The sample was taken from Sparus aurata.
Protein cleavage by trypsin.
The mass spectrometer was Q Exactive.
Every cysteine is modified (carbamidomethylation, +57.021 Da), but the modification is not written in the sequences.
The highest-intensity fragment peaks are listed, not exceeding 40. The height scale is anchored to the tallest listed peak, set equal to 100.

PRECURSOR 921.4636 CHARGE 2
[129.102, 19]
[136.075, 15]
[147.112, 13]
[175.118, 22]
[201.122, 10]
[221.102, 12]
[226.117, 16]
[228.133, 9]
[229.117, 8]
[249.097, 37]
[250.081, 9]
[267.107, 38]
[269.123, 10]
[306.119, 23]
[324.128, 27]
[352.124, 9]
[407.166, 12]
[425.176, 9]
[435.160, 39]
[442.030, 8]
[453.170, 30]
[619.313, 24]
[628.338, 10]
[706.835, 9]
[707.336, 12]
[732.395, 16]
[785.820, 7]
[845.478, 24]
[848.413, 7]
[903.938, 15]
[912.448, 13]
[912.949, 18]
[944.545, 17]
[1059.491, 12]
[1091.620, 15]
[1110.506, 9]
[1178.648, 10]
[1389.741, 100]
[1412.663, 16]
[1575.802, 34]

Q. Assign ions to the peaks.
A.
- y1, 175.118
- b2-H2O, 249.097
- b2, 267.107
- b3-H2O, 306.119
- b3, 324.128
- a4, 425.176
- b4-H2O, 435.160
- b4, 453.170
- y6, 619.313
- y7, 732.395
- y8, 845.478
- y16-NH3(2+), 848.413
- prec-H2O(2+), 912.448
- prec-NH3(2+), 912.949
- y9, 944.545
- y10, 1091.620
- b10, 1110.506
- y11, 1178.648
- y13, 1389.741
- y15, 1575.802

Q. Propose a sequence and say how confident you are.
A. EHGEPNSFVILGTTANR
Estimated confidence: 99%
Next best: none

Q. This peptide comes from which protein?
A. GDP-mannose pyrophosphorylase Aa (GMPPA, A0A671XDT0), residues 155 to 171.